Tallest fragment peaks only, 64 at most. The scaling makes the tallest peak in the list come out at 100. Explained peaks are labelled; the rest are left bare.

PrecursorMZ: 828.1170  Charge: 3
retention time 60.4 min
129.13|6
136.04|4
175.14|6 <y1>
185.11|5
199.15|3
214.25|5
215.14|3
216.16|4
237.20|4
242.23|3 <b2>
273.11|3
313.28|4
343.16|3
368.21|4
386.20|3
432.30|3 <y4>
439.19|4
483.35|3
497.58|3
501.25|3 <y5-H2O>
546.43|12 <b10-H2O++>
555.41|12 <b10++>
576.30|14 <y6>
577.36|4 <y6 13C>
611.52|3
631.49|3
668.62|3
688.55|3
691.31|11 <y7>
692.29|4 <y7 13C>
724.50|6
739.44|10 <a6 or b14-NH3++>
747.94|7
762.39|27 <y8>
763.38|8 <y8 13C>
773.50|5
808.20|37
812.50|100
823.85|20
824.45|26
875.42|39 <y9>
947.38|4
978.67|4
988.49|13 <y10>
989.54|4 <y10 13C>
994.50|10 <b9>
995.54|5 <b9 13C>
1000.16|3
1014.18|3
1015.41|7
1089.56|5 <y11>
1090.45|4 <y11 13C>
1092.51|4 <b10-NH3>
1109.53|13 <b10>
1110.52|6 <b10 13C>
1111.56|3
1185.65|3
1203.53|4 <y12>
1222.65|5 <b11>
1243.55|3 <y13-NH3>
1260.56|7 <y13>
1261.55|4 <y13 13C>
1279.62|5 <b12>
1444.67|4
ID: QILRQQAGVDIGNTIIADGSGLSR
Confidence: secure, 99%
Mods: none
Precursor mass error: -0.3 ppm
Cleavages seen: 13 of 23
Precursor neutral mass: 2481.329 Da
Stretches of unproven order: Q1-I2, L3-V9, G19-S20, G21-S23

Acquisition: Protein digestion was performed with trypsin. MS/MS on Orbitrap Fusion, fragmentation by HCD. Fragments were measured at unit resolution, so match them within 0.5 m/z.